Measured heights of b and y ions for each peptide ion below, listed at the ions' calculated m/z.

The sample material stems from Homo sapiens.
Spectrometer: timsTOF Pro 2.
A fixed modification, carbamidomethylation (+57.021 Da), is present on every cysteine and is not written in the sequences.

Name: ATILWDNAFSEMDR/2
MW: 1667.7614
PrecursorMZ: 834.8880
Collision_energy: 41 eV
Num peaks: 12
399.260 73 b4
421.186 72 y3
550.229 62 y4
585.340 33 b5
637.261 52 y5
784.329 50 y6
855.367 82 y7
969.409 49 y8
1032.515 50 b9
1084.436 81 y9
1270.516 100 y10
1383.600 30 y11

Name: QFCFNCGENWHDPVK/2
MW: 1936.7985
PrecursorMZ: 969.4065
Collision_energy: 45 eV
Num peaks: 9
276.134 38 b2
343.234 11 y3
436.165 29 b3
458.261 100 y4
595.320 59 y5
781.399 29 y6
895.442 21 y7
1081.506 66 y9
1355.580 17 y11

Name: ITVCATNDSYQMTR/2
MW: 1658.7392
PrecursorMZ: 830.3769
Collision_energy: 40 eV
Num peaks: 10
314.207 71 b3
407.207 48 y3
535.266 68 y4
545.275 74 b5
785.361 58 y6
1014.431 98 y8
1115.479 46 y9
1186.516 59 y10
1346.546 46 y11
1546.662 100 y13

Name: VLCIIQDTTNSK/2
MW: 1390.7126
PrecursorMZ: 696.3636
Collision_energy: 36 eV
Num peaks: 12
348.188 9 y3
373.190 58 b3
449.235 57 y4
486.274 40 b4
550.283 25 y5
599.359 20 b5
665.310 30 y6
793.369 38 y7
906.453 100 y8
1019.537 24 y9
1179.567 32 y10
1292.651 23 y11

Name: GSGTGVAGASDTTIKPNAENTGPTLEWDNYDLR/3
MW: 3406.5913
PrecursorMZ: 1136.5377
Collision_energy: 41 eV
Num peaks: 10
403.230 76 y3
566.293 68 y4
680.336 38 y5
1110.485 50 y8
1117.030 13 y19 2+
1149.564 61 b25 2+
1173.572 89 y20 2+
1214.085 71 b26 2+
1375.649 100 y24 2+
1421.660 38 b29 2+

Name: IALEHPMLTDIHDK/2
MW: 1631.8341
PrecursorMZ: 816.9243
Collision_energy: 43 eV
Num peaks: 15
298.213 83 b3
399.199 33 y3
512.283 46 y4
564.314 62 b5
661.367 29 b6
728.357 29 y6
792.407 52 b7
841.441 26 y7
905.491 19 b8
972.482 37 y8
1006.539 32 b9
1069.535 100 y9
1121.566 30 b10
1206.594 13 y10
1234.650 21 b11

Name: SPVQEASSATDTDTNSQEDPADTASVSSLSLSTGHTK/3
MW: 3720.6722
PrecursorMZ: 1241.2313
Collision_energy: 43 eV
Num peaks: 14
442.241 96 y4
541.262 67 b5
543.289 58 y5
612.299 59 b6
630.321 35 y6
699.331 48 b7
743.405 47 y7
786.363 54 b8
830.437 55 y8
879.947 100 y18 2+
937.461 17 y19 2+
943.521 72 y9
1174.522 70 b12
1274.586 38 y25 2+

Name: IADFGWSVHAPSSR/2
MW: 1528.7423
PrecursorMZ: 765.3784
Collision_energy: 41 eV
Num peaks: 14
300.155 39 b3
446.236 71 y4
447.224 30 b4
504.245 64 b5
517.273 60 y5
654.332 100 y6
753.400 65 y7
777.357 37 b7
840.432 70 y8
876.425 74 b8
1013.484 44 b9
1026.512 49 y9
1083.533 78 y10
1084.521 41 b10

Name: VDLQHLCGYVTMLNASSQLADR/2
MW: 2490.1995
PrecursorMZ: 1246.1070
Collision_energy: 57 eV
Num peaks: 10
593.304 74 b5
689.358 89 y6
706.388 100 b6
866.419 93 b7
923.440 63 b8
961.470 86 y9
1074.554 75 y10
1086.504 11 b9
1286.620 80 b11
1306.642 58 y12

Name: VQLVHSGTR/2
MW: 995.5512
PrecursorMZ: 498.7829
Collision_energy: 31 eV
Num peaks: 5
420.220 40 y4
440.287 100 b4
557.279 70 y5
656.347 46 y6
769.432 65 y7

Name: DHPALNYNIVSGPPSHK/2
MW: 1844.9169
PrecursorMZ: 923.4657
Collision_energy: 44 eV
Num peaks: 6
565.309 100 y5
648.310 72 b6
811.373 9 b7
925.416 29 b8
1038.500 7 b9
1312.664 49 y12

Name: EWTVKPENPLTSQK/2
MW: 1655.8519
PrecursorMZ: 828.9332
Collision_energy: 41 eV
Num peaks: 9
316.129 34 b2
362.203 47 y3
417.177 52 b3
463.251 82 y4
516.245 28 b4
673.388 39 y6
787.431 32 y7
1013.526 100 y9
1141.621 48 y10

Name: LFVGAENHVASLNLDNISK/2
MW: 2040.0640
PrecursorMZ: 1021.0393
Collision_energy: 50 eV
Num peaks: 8
461.272 100 y4
576.299 50 y5
868.431 17 b8
916.510 30 y8
967.500 25 b9
1003.542 34 y9
1038.537 48 b10
1074.579 21 y10

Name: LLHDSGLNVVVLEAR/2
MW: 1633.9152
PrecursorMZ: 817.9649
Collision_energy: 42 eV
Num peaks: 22
364.234 100 b3
375.199 73 y3
479.261 48 b4
488.283 64 y4
566.293 23 b5
587.351 66 y5
623.315 84 b6
686.420 75 y6
736.399 81 b7
785.488 48 y7
850.442 28 b8
899.531 89 y8
949.510 33 b9
1012.615 18 y9
1048.579 38 b10
1069.636 20 y10
1147.647 17 b11
1156.668 40 y11
1260.731 23 b12
1271.695 33 y12
1389.774 23 b13
1408.754 15 y13